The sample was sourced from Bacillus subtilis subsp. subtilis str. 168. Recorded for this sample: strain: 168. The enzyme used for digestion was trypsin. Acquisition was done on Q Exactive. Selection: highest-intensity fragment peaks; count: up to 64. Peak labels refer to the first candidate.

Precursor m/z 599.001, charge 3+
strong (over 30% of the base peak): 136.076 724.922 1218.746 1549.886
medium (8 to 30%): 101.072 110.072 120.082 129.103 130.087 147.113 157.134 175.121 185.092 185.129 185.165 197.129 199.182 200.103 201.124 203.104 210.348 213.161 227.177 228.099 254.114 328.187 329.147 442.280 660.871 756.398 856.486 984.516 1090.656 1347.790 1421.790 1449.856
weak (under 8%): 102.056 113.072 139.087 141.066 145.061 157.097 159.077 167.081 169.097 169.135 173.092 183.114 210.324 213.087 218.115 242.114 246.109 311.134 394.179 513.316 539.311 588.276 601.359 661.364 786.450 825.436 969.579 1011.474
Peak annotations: 147.11 y1+, 1218.75 y10+, 1347.79 y11+, 724.92 y12++, 1549.89 y13+, 145.06 b2+, 246.11 b3+, 129.10 y1-H2O+, 130.09 y1-NH3+, 601.36 y10-NH3++, 228.10 b3-H2O+, 329.15 b4-H2O+, 218.12 a3+, 102.06 imm(E), 120.08 imm(F)
Candidates, best first:
1. SGTTTEPAIAFRIFRK (confidence 0.90)
PTMs: none
Calculated mass: 1793.9788 Da
Bond coverage: 6 of 15
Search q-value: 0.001
From protein: Glucose-6-phosphate isomerase (pgi, P80860)
Position in protein: 145-160
Taxon: Bacillus subtilis
Neutral mass: 1793.981 Da
Order taken from the database: S1-G2, P7-R15